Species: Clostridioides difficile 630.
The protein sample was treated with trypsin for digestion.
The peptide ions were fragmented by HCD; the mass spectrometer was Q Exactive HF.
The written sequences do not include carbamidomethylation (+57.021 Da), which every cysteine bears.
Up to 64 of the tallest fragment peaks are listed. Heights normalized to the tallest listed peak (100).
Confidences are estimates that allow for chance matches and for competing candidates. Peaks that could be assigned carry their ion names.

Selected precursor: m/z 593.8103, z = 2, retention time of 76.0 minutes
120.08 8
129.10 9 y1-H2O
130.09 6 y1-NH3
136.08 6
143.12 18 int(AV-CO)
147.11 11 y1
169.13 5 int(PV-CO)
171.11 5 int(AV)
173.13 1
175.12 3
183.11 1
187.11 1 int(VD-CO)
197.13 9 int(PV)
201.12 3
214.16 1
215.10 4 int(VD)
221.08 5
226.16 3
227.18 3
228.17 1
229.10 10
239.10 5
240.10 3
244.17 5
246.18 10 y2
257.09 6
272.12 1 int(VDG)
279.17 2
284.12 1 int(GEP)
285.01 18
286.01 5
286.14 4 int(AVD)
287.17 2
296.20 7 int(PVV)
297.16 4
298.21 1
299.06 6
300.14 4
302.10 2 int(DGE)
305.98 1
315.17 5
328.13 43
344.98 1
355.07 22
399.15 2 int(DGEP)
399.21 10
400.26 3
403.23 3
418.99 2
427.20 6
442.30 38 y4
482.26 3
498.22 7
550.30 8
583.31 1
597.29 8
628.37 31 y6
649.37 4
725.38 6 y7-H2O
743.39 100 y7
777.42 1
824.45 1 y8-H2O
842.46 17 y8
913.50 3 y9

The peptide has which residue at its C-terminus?
K, that is, lysine.

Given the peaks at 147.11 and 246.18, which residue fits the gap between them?
The gap equals 99.07 and corresponds to valine (V), which has a residue mass of 99.07.

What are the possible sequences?
CLAVDGEPVVK
Match confidence: 0.99
Runners-up: none found

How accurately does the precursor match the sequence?
Theoretical m/z 593.8105; mass error -0.3 ppm.

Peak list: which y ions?
y1, y2, y4, y6, y7, y8 and y9.